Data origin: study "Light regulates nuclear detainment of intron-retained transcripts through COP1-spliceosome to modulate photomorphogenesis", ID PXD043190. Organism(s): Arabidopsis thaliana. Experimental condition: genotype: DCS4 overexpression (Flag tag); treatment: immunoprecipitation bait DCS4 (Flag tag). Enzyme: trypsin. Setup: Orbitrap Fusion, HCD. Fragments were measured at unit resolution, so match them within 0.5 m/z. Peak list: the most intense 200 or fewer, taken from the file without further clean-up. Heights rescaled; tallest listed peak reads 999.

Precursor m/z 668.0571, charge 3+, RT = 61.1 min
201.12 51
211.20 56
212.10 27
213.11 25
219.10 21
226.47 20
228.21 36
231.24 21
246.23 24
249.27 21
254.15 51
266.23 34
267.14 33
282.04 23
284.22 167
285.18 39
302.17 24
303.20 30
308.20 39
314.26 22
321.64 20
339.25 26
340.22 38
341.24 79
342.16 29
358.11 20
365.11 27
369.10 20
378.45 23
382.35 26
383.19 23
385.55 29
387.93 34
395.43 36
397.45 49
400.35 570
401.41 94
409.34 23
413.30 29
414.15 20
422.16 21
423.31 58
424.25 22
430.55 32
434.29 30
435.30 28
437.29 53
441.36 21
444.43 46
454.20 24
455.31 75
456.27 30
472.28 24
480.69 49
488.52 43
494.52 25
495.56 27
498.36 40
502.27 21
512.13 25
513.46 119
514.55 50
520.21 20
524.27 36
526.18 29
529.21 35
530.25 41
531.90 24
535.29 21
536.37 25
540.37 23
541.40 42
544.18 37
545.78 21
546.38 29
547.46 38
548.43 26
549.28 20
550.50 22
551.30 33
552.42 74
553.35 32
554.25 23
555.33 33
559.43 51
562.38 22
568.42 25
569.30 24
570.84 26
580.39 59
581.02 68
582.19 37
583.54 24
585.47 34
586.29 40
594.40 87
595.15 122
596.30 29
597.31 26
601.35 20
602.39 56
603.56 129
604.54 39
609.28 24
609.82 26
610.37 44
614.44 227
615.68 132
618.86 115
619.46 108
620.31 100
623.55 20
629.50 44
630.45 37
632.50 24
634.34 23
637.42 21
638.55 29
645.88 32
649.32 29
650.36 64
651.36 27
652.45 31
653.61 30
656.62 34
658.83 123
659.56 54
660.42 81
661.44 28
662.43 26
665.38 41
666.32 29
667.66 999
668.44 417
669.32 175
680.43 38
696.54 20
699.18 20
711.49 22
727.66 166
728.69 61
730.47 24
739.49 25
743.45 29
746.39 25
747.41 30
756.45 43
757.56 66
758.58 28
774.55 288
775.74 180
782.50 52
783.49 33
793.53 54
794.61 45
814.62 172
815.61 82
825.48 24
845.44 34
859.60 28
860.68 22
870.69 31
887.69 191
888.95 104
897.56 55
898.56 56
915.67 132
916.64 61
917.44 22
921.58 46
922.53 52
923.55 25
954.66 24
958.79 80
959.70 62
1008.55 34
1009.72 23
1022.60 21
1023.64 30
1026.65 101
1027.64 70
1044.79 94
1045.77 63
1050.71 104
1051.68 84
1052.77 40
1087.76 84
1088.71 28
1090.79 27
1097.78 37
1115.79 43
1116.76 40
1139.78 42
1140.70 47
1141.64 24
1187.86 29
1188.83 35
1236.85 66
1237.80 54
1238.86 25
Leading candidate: KVIFATNIAETSLTIPGVK
Certainty: firm
Other contenders: n/a
Molecular formula: C92H156N22O27
Bonds covered: 12 of 18
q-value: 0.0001
Residues the ladder does not order: K1-F4, P16-K19
Annotation: 400.35 is y4 | 401.41 is y4 isotope | 444.43 is b8++ | 488.52 is b4 | 513.46 is y5 | 514.55 is y5 isotope | 559.43 is b5 | 595.15 is b11++ | 614.44 is y6 | 660.42 is b6 | 661.44 is b6 isotope | 727.66 is y7 | 728.69 is y7 isotope | 757.56 is b7-NH3 | 758.58 is b7-NH3 isotope | 774.55 is b7 | 775.74 is b7 isotope | 814.62 is y8 | 815.61 is y8 isotope | 887.69 is b8 | 915.67 is y9 | 916.64 is y9 isotope | 958.79 is b9 | 959.70 is b9 isotope | 1044.79 is y10 | 1045.77 is y10 isotope | 1087.76 is b10 | 1088.71 is b10 isotope | 1115.79 is y11 | 1188.83 is b11